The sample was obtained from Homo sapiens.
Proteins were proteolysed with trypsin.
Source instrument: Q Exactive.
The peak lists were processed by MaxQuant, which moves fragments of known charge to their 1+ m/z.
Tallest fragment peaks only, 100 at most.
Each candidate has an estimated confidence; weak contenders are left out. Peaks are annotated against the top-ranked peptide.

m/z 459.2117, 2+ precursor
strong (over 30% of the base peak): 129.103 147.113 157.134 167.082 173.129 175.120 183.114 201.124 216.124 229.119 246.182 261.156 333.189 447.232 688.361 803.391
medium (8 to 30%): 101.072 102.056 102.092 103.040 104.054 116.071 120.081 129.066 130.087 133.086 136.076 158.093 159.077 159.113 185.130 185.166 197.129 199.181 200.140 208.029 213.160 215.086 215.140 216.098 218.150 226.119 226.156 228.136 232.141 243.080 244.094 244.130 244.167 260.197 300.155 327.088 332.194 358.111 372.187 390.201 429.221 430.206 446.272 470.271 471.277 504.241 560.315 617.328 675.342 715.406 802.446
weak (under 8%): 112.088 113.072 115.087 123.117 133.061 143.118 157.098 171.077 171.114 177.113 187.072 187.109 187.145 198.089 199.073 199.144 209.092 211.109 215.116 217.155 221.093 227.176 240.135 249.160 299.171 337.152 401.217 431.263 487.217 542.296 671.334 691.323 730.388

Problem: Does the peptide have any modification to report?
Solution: Yes, the peptide has cyclisation to pyroglutamate on the N-terminus.

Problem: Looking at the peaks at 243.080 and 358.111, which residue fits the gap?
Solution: Measured gap 115.031 versus residue mass 115.027: a match to aspartate (D).

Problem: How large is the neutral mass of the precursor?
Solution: M = (m/z − 1.00728) × 2 = 916.409 Da.

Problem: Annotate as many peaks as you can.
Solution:
101.07  Imm-Q
104.05  Imm-M
112.09  Imm-R-NH3
158.09  y1-NH3
175.12  y1
215.09  a2
215.12  y2-NH3
232.14  y2
243.08  b2
333.19  y3
358.11  b3
429.22  y4-H2O
430.21  y4-NH3
447.23  y4
560.32  y5
675.34  y6

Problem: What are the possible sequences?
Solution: [Gln->pyro-Glu]-QMDLNTGR
Probability correct: 99%

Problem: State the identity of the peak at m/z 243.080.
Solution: m/z 243.080 corresponds to b2, i.e. the first 2 residues (QM), charge 1+.

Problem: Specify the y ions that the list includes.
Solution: y1, y2, y3, y4, y5 and y6.